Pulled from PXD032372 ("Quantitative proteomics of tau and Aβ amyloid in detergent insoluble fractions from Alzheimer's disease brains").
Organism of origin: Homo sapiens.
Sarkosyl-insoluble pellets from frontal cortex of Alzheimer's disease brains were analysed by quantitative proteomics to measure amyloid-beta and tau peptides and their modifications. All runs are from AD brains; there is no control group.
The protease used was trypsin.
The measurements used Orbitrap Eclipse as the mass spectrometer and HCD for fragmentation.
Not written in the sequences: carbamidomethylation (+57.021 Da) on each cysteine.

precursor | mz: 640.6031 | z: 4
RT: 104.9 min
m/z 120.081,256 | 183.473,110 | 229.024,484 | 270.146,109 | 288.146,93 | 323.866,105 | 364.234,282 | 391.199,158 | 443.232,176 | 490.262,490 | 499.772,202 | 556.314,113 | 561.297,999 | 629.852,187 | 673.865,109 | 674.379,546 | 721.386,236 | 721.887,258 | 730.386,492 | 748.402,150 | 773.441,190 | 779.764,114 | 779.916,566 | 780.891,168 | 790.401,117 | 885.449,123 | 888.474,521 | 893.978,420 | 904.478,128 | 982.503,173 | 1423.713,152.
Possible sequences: {"ILHPSEAHILFSNVLDVLAVSER": "confident"}
Chemical formula: C116H187N31O34; Mass error: -0.9 ppm; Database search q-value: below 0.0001; From protein: Ephexin-1 (NGEF, Q8N5V2); Protein positions: 308-330; Taxon: Homo sapiens; Observed mass: 2558.383 Da; Order not shown by the fragments: I1-H3, P4-A7, S12-N13, S21-R23
Peak annotations: 120.08 -> imm(F), 364.23 -> b3+, 391.20 -> y3+, 443.23 -> b8++, 490.26 -> y4+, 499.77 -> b9++, 556.31 -> b10++, 561.30 -> y5+, 629.85 -> b11++, 674.38 -> y6+, 721.39 -> b13-H2O++, 721.89 -> b13-NH3++, 730.39 -> b13++, 748.40 -> b7+, 773.44 -> y7+, 779.92 -> b14++, 885.45 -> b8+, 888.47 -> y8+, 893.98 -> b16++